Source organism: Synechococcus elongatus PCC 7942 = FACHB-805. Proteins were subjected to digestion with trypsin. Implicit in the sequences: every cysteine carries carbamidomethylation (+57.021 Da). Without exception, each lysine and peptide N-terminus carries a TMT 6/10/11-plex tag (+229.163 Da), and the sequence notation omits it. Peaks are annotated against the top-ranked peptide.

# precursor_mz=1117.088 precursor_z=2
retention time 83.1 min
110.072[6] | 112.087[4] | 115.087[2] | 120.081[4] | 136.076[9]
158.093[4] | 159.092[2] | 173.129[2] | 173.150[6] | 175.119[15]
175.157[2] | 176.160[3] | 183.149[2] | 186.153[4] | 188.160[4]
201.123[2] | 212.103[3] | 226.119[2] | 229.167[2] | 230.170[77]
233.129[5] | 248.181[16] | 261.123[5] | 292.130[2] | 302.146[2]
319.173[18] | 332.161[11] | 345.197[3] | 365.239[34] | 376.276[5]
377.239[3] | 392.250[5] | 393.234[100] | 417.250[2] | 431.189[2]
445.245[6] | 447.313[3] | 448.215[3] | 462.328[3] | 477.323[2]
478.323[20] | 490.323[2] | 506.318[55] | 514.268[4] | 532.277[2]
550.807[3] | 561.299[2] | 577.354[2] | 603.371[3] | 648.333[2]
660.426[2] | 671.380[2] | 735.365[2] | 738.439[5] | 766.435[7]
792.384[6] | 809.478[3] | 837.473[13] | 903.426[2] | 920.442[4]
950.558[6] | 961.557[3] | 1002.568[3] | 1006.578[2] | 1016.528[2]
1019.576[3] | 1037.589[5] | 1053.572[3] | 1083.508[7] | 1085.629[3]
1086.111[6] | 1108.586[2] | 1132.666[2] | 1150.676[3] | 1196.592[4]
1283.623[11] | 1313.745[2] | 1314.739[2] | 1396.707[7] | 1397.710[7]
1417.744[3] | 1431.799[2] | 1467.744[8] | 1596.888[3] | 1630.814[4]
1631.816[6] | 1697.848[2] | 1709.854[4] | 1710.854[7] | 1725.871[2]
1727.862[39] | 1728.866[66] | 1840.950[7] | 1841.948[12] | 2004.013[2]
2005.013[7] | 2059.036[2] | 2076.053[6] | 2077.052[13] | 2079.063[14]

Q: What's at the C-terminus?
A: Arginine, R.

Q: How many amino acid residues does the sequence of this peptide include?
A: The peptide has 18 residues.

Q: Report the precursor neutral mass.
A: That works out to 2232.161 Da: (m/z − 1.00728) × 2.

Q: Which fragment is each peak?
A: 112.087 -> imm. R-NH3, 136.076 -> imm. Y, 158.093 -> y(1)-NH3, 173.129 -> int. LS-CO, 175.119 -> y(1), 201.123 -> int. LS, 230.170 -> intact tag, 233.129 -> int. PY-CO, 261.123 -> int. PY, 292.130 -> int. YQ, 302.146 -> y(3)-NH3, 319.173 -> y(3), 332.161 -> int. PYA, 365.239 -> a(1), 393.234 -> b(1), 431.189 -> y(4)-NH3, 445.245 -> int. LPYA, 448.215 -> y(4), 478.323 -> a(2), 506.318 -> b(2), 532.277 -> int. PYALS, 561.299 -> y(5), 603.371 -> b(3), 648.333 -> y(6), 735.365 -> y(7), 738.439 -> a(4), 766.435 -> b(4), 792.384 -> y(8), 809.478 -> a(5), 837.473 -> b(5), 903.426 -> y(9)-NH3, 920.442 -> y(9), 950.558 -> b(6), 1019.576 -> b(7)-H2O, 1037.589 -> b(7), 1083.508 -> y(10), 1108.586 -> prec-NH3++, 1132.666 -> b(8)-H2O, 1150.676 -> b(8), 1196.592 -> y(11), 1283.623 -> y(12), 1313.745 -> b(9), 1314.739 -> b(9) isotope, 1396.707 -> y(13), 1397.710 -> y(13) isotope, 1467.744 -> y(14), 1630.814 -> y(15), 1631.816 -> y(15) isotope, 1709.854 -> y(16)-H2O, 1710.854 -> y(16)-H2O isotope, 1727.862 -> y(16), 1728.866 -> y(16) isotope, 1840.950 -> y(17), 1841.948 -> y(17) isotope

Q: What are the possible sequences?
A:
1. YLPYALSLYQGSSIEGSR: confident, 99%

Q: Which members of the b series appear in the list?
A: b1, b2, b3, b4, b5, b6, b7, b8 and b9.

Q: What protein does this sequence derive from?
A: Uncharacterized protein (Synpcc7942_0862, Q31PX7), residues 29 to 46.

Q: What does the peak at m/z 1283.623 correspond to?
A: m/z: 1283.623 | Ion: y(12) | Description: the last 12 residues (SLYQGSSIEGSR), charge 1+